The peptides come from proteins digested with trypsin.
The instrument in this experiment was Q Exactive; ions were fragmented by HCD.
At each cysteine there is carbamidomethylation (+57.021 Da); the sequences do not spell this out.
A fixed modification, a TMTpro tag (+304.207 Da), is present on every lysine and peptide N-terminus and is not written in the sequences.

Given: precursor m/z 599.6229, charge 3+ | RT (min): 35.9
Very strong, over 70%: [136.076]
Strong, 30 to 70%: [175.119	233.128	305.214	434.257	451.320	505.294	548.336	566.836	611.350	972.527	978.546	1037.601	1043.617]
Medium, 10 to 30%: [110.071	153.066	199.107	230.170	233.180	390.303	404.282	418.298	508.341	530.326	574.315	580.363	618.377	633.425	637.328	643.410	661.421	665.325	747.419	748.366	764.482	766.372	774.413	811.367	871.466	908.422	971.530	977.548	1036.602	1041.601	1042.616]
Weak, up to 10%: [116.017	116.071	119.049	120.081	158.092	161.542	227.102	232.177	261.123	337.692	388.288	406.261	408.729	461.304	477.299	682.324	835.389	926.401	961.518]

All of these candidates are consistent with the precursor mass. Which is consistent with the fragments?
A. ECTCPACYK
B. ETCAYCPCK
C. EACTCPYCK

EACTCPYCK (C). b and y ions matched to peaks: 3 for A, 4 for B and 9 for C.

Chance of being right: 99%
Marked peaks:
m/z 136.08: Imm-Y
m/z 305.21: tag ion
m/z 406.26: a1
m/z 434.26: b1
m/z 451.32: y1
m/z 477.30: a2
m/z 505.29: b2
m/z 611.35: y2
m/z 637.33: a3
m/z 665.33: b3
m/z 748.37: b4-H2O
m/z 766.37: b4
m/z 774.41: y3
m/z 871.47: y4
m/z 926.40: b5